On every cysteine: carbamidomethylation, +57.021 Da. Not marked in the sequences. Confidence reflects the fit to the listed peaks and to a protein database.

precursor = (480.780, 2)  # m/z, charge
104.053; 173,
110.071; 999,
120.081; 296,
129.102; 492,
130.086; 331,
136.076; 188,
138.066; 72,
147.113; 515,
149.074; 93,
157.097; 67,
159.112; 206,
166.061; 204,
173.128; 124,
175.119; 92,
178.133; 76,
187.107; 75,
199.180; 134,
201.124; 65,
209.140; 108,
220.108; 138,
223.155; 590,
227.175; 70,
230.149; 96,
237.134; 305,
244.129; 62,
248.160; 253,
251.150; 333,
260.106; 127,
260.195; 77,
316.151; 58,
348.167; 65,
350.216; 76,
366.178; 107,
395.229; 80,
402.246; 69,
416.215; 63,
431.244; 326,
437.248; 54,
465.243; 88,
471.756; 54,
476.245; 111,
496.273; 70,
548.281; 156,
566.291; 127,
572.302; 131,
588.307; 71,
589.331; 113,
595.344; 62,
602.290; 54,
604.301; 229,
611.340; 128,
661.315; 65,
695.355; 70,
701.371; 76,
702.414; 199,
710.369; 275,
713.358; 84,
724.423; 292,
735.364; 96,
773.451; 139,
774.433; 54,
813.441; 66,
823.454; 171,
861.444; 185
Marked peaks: 110.071 immonium H; 129.102 y1-H2O+; 130.086 y1-NH3+; 136.076 immonium Y; 147.113 y1+; 209.140 a2+; 237.134 b2+; 260.195 y2+; 350.216 b3+; 431.244 y7++; 437.248 b4+; 611.340 y5+; 724.423 y6+
Peptide: VHLSTYLK, probability 0.99
Modifications: none; Chemical formula: C45H73N11O12; Calculated mass: 959.5440 Da; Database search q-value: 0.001; Neutral mass: 959.545 Da; Termini: one end was not made by the enzyme; Stretches of unproven order: T5-Y6

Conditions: The proteins underwent trypsin digestion. The method of fragmentation was HCD.